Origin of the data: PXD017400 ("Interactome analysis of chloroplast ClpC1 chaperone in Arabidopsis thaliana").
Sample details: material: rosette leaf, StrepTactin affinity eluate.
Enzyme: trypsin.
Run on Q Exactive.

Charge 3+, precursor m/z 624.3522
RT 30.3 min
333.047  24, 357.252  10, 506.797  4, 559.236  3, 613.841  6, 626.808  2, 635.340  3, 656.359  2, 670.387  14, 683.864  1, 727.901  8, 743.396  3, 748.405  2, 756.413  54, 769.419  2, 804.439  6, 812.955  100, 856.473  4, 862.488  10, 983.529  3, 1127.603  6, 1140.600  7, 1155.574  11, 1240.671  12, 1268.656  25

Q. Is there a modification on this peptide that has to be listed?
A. No, none.

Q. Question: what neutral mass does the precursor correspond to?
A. The value is 1870.035 Da, the product of (m/z − 1.00728) and 3.

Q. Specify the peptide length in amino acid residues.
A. Number of residues: 17.

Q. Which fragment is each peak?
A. y(3) +PLK (357.252); y(7) (743.396); y(8) +L (856.473); y(9)²⁺ +R (506.797); y(10) +D (1127.603); y(11)²⁺ +V (613.841); y(12)²⁺ +I (670.387); y(13)²⁺ +D (727.901); y(14)²⁺ +G (756.413); y(15)²⁺ +I (812.955); y(16)²⁺ +V (862.488); y(15)-NH3²⁺ (804.439)

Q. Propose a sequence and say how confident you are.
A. FVIGDIVDRLSGNQPLK
How sure: 99%

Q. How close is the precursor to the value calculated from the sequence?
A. The theoretical value, m/z 624.3510, yields a relative error of +1.9 ppm.

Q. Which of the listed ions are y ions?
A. y3, y7, y8, y9, y10, y11, y12, y13, y14, y15 and y16.

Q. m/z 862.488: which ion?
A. The m/z 862.488 peak is y(16)²⁺, meaning the last 16 residues (VIGDIVDRLSGNQPLK), charge 2+.

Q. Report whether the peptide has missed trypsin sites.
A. Missed sites: 1, after R9.